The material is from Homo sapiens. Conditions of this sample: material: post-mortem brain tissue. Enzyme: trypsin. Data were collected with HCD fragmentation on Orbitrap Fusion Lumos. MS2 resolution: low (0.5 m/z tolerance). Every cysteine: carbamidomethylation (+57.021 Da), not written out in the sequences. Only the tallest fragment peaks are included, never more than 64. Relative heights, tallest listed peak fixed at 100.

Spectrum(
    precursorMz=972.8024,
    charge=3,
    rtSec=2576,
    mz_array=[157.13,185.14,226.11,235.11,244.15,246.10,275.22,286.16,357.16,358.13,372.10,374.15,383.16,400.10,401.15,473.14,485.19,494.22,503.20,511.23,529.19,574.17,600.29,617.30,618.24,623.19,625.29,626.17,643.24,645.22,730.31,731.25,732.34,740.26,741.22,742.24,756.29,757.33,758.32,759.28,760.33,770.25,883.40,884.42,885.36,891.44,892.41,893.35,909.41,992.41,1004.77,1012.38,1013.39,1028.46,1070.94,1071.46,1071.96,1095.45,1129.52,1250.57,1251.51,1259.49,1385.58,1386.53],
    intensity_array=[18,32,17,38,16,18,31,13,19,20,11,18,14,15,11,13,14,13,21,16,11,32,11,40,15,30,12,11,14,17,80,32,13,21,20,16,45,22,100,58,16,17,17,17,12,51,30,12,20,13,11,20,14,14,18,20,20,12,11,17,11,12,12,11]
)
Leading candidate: LATDKNDPHLCDFIETH(+15.99)YLNEQVK
Reliability: 0.70
Competing matches: none found
Matched peaks:
758.32,b7
730.31,y6
759.28,b7 isotope
891.44,b22+++
617.30,y5
185.14,b2
574.17,y9++
731.25,y6 isotope
503.20,y4
740.26,b7-H2O
1012.38,b17++
357.16,y3-NH3
157.13,a2
374.15,y3
246.10,y2
1070.94,y17-H2O++
511.23,b5-H2O
618.24,y5 isotope
1028.46,y8-H2O
643.24,b6
485.19,y4-H2O
383.16,b4-H2O
286.16,b3
992.41,b9
1385.58,b23++
1259.49,y10-NH3
625.29,b6-H2O
529.19,b5
1129.52,y9-H2O